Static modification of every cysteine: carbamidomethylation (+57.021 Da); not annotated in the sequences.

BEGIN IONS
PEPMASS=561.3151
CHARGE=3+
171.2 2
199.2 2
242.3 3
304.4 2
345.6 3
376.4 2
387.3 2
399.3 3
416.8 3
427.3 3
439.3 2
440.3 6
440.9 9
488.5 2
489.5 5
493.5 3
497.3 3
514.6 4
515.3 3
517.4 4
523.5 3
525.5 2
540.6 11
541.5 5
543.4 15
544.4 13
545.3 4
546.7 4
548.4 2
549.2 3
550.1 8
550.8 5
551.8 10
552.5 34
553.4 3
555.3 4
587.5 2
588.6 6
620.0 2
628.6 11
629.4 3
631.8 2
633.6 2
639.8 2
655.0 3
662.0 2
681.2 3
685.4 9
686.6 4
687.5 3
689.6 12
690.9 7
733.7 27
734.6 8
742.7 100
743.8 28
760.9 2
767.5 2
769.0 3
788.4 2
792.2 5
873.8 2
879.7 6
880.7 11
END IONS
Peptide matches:
1. VVDLLNHMATVLAASK (99%)
Modified residues: none
Monoisotopic mass: 1680.9233 Da
Share of listed intensity explained: 41%
Bonds covered: 8 of 15
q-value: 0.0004
Observed mass: 1680.923 Da
Peak annotations: {"742.7": "y14 2+", "733.7": "y14-H2O 2+", "689.6": "y7", "628.6": "y12 2+", "540.6": "b5", "685.4": "y13 2+", "489.5": "y5", "792.2": "y15 2+", "541.5": "b5 isotope", "427.3": "b4", "199.2": "b2", "376.4": "y4"}

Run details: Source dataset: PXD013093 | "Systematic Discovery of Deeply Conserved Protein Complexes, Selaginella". The origin of the sample is Selaginella moellendorffii. Sample conditions: run type: fraction series; material: green tissue; extract: native protein extract, size exclusion chromatography; fraction: SEC fraction 33. Proteins were subjected to digestion with trypsin. Instrument for these spectra: Orbitrap Fusion Lumos. Fragment masses are of low resolution, good to about 0.5 m/z.